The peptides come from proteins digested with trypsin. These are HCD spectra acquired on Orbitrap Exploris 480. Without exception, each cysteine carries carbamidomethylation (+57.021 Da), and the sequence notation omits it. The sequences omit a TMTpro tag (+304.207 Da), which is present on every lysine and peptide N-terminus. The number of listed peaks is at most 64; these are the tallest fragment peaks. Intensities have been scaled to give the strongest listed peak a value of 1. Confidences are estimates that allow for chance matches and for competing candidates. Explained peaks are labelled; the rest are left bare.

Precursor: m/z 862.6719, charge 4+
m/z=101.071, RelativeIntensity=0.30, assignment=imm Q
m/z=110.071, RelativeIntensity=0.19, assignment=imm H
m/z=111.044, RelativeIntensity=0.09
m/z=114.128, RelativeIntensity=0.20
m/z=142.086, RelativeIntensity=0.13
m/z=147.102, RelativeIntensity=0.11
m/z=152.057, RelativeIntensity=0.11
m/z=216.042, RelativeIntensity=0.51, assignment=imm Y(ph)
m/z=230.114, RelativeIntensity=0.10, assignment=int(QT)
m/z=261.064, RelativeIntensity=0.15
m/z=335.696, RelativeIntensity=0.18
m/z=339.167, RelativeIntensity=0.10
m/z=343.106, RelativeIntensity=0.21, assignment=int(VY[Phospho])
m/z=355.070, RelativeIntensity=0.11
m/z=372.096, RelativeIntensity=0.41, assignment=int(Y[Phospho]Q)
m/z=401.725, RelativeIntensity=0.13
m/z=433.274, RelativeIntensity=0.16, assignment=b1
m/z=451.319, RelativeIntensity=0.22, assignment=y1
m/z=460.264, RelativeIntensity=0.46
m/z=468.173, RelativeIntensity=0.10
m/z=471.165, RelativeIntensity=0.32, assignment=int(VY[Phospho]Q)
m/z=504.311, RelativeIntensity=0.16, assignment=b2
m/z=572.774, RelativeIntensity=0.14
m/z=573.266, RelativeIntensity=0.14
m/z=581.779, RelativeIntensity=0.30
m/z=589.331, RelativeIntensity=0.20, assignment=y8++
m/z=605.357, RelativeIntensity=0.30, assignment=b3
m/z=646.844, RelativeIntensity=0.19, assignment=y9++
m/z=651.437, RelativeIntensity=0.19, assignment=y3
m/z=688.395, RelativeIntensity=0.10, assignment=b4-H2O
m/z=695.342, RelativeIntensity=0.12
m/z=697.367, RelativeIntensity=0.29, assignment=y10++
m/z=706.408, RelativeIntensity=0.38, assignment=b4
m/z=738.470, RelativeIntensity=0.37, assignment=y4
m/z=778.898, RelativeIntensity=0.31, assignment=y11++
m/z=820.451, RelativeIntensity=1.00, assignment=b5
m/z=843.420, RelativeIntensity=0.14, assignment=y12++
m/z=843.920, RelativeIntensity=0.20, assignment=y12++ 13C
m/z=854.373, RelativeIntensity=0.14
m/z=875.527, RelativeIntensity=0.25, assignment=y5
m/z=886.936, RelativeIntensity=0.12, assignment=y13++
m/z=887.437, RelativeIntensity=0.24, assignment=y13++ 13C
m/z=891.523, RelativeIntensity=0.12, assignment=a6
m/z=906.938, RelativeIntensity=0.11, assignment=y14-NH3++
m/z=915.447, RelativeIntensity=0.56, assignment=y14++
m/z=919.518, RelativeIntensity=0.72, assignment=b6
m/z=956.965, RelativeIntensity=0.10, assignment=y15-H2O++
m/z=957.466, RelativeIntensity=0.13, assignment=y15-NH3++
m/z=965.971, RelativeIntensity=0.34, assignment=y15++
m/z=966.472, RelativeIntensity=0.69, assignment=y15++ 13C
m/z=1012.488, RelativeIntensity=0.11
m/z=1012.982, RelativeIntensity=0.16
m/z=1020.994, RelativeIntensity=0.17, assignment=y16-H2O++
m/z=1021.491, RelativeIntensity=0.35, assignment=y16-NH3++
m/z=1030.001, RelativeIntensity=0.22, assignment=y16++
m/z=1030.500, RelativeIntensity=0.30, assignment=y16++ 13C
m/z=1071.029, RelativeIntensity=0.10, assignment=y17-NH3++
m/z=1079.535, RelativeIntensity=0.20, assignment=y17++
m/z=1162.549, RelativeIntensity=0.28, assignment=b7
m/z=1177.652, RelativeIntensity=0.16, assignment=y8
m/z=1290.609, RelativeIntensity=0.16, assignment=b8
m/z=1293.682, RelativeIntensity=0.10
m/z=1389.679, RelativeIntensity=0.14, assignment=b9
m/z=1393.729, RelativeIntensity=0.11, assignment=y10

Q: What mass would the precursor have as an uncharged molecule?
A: Result 3446.658 Da; calc: (m/z − 1.00728) × 4.

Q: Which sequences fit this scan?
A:
#1 QATTNVY[Phospho]QVQTGSEYTDTSNHSSLK (0.99)

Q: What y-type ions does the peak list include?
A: y1, y3, y4, y5, y8, y9, y10, y11, y12, y13, y14, y15, y16 and y17.

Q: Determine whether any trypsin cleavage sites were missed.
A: Missed cleavages: none.

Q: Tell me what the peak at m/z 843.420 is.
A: m/z 843.420 is labelled y12++, which refers to the last 12 residues (EYTDTSNHSSLK), charge 2+.

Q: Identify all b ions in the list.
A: b1, b2, b3, b4, b5, b6, b7, b8 and b9.